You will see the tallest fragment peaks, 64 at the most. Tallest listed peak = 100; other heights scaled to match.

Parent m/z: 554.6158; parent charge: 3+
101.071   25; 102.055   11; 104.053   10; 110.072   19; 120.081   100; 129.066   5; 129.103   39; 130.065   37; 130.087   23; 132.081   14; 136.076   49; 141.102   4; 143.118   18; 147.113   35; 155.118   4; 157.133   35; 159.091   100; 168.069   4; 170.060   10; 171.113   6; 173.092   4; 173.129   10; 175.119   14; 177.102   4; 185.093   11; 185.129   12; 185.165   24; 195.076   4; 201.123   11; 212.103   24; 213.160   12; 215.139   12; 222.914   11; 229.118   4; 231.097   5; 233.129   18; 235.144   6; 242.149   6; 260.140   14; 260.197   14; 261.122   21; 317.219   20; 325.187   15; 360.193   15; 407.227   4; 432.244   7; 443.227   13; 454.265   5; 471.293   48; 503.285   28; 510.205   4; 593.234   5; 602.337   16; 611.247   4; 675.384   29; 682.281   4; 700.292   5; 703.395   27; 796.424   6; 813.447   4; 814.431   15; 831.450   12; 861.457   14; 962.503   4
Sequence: EEWTTAIQTVADGLK (prob. 99%)
Mods: none
Formula: C73H116N18O26
Monoisotopic mass: 1660.8308 Da
Intensity explained: 34%
Bond coverage: 7 of 14
Protein match: RAC-alpha serine/threonine-protein kinase (AKT1, P31749)
Residues: 97-111
Taxon: Homo sapiens
Measured neutral mass: 1660.826 Da
Labelled peaks: 101.071 imm. Q | 102.055 a1 | 129.103 y1-H2O | 130.087 y1-NH3 | 147.113 y1 | 159.091 imm. W | 231.097 a2 | 260.197 y2 | 317.219 y3 | 407.227 y8-H2O++ | 432.244 y4 | 503.285 y5 | 700.292 b6-H2O | 703.395 y7 | 813.447 y8-H2O | 814.431 y8-NH3 | 831.450 y8

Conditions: Species: Homo sapiens. Recorded for this sample: material: liver tissue; method: LC-MS/MS, Q Exactive HF. For digestion, trypsin was used. These are HCD spectra.